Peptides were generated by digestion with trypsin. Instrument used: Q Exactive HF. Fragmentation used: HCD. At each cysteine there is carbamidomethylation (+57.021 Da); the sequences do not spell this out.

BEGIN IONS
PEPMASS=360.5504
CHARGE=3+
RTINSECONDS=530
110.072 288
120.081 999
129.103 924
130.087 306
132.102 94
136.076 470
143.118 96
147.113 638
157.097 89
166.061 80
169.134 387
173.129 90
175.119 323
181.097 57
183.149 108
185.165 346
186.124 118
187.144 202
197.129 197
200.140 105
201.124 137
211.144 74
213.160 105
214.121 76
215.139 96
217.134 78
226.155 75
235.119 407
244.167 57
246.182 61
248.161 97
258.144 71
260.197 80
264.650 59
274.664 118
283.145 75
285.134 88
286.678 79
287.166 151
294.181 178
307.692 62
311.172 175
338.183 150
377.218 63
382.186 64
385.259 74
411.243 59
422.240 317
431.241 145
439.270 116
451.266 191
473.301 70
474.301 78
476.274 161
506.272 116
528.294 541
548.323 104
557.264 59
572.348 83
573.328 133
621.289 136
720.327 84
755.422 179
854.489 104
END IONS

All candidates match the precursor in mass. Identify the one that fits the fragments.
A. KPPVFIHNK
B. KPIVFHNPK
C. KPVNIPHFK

KPVNIPHFK, choice C. b and y ions with a match: 4 for A, 5 for B and 10 for C.

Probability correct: 99%
Fragment ions: 110.072 (imm H), 120.081 (imm F), 129.103 (y1-18), 130.087 (y1-17), 147.113 (y1), 226.155 (b2), 264.650 (y4^2), 294.181 (y2), 311.172 (int PVN), 382.186 (int PHF), 422.240 (b4-17), 431.241 (y3), 439.270 (b4), 476.274 (y8^2), 528.294 (y4), 755.422 (y6), 854.489 (y7)